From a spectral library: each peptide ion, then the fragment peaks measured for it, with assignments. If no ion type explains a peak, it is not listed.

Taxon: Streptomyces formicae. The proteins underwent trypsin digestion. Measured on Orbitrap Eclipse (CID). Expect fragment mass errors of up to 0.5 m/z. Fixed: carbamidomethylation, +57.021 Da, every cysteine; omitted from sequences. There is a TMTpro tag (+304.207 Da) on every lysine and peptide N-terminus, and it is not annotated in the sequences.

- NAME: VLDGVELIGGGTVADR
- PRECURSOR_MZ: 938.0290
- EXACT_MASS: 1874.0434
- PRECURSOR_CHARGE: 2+
(632.42 1000) b3
(1243.64 756) y13
(633.40 489) b3 M+1
(732.30 381) y8
(404.24 322) b1
(917.55 231) b6
(1030.54 181) b7
(733.30 161) y8 M+1
(1143.57 157) b8
(958.52 153) y10
(1471.69 142) y15
(1087.53 138) y11
(517.30 134) b2
(788.38 129) b5
(376.18 118) a1
(405.23 116) b1 M+1
(845.43 110) y9
(1358.61 108) y14
(1700.93 103) b15
(689.32 101) b4
Match probability: 99%